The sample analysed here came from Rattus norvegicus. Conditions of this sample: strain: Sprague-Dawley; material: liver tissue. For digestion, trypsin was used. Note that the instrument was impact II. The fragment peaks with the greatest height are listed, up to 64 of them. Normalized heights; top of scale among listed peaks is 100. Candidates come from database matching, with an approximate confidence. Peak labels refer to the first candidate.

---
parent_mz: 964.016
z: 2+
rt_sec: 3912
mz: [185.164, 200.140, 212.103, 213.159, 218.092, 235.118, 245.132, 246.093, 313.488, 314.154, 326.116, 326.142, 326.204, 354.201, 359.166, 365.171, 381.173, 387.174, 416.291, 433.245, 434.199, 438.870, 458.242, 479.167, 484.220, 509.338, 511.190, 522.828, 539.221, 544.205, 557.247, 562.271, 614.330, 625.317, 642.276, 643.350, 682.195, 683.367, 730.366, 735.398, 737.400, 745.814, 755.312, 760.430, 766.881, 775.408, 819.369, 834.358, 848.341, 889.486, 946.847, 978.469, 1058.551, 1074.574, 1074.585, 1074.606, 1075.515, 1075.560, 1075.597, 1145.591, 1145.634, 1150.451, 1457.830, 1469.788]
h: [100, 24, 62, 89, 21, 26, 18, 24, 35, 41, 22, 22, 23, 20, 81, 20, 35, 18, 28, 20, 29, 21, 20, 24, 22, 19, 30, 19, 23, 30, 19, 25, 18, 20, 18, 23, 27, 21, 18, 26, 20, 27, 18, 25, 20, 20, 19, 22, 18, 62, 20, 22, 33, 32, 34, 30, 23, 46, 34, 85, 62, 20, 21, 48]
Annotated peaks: 1074.574 is y_10, 1469.788 is y_14, 735.398 is y_14++, 213.159 is b_2, 458.242 is b_4, 185.164 is a_2, 326.142 is int NPN
Likeliest peptide: VLMNPNIASVQTNEVGLK
Conf.: 80%
Competing matches: nothing close
Precursor neutral mass: 1926.017 Da